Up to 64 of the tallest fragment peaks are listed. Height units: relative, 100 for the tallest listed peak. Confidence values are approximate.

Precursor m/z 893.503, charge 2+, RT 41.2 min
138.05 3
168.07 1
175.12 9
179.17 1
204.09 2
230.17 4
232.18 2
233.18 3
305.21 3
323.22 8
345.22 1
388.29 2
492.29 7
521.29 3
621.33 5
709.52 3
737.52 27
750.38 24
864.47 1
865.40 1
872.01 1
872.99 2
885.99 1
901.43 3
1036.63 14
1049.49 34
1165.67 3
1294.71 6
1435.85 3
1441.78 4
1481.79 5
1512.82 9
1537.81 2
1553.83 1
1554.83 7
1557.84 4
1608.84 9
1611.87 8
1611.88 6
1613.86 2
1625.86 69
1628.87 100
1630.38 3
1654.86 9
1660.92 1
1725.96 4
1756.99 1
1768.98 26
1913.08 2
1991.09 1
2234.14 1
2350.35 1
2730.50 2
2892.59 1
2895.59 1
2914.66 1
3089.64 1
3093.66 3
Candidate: [+304.2071]-K[+304.2071]PSDEEFAVR
Estimated probability: 0.99
Modified residues: a TMTpro tag on the N-terminus and a TMTpro tag on K1
Theoretical neutral mass: 1784.9918 Da
Intensity explained: 34%
Neutral mass: 1784.991 Da
Peak annotations: {"y1": 175.12, "cleaved tag": 305.21, "y3": 345.22, "y4": 492.29, "y5": 621.33, "a1": 709.52, "b1": 737.52, "y6": 750.38, "y7": 865.40, "b4": 1036.63, "y9": 1049.49, "b5": 1165.67, "b6": 1294.71, "b7": 1441.78, "b8": 1512.82, "b9": 1611.88}

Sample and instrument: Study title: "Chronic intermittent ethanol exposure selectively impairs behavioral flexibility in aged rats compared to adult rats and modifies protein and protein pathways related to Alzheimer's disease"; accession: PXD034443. Source organism: Rattus norvegicus. Digestion enzyme: trypsin. Recorded on Q Exactive HF.